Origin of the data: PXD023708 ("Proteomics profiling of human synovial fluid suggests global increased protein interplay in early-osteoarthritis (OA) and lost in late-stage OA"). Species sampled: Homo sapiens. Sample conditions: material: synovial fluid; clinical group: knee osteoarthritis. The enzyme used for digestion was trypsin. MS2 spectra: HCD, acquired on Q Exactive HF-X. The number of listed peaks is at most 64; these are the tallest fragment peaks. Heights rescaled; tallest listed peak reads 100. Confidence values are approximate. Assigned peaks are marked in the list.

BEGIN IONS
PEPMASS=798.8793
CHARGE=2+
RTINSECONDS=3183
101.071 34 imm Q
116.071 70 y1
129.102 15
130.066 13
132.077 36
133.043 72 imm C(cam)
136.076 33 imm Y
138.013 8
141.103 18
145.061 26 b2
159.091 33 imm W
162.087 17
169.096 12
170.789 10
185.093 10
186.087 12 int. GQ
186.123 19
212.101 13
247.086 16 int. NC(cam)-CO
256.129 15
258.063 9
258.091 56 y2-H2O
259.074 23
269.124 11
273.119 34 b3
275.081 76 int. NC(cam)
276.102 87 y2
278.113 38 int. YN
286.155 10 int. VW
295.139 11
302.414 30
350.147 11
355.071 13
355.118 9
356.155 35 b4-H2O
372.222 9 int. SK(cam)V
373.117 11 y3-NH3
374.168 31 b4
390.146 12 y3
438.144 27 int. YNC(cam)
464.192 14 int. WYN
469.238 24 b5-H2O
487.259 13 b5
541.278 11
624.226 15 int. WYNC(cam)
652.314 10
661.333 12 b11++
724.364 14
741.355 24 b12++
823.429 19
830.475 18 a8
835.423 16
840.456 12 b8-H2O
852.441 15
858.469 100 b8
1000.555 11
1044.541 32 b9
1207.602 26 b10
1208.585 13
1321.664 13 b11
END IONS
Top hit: SGQTLSK(cam)VWYNC(cam)P
Confidence in the match: 0.70
Precursor neutral mass: 1595.744 Da